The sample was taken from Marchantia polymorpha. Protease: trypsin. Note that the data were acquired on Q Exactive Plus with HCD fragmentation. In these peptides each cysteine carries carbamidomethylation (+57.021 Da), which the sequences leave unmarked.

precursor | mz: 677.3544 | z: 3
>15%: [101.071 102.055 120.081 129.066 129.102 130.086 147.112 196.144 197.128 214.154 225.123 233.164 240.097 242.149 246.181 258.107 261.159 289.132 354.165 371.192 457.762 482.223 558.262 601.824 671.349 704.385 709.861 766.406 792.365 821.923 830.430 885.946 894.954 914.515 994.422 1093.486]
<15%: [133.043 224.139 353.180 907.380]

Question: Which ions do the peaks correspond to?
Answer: 914.515 y8; 129.102 y1-H2O; 671.349 parent-H2O^3; 214.154 a2; 709.861 y12^2; 246.181 y2; 766.406 y13^2; 894.954 y15^2; 147.112 y1; 102.055 Imm-E; 289.132 internal CK; 821.923 y14-NH3^2; 240.097 internal EQ-H2O; 258.107 internal EQ; 354.165 b3-NH3; 225.123 b2-NH3; 601.824 y10^2; 704.385 y6; 371.192 b3; 101.071 a1; 457.762 y8^2; 482.223 b4-NH3; 242.149 b2; 830.430 y14^2; 885.946 y15-H2O^2; 130.086 y1-NH3; 353.180 b3-H2O; 224.139 b2-H2O; 133.043 Imm-C(cam)

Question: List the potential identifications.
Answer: QIEQLSECKPLSEIEVK
Confidence in the match: 99%
Probable second peptide in the scan: FLVSDSFPGNDR (2+), giving 261.159 b2; 558.262 y5; 792.365 y7; 994.422 y9; 1093.486 y10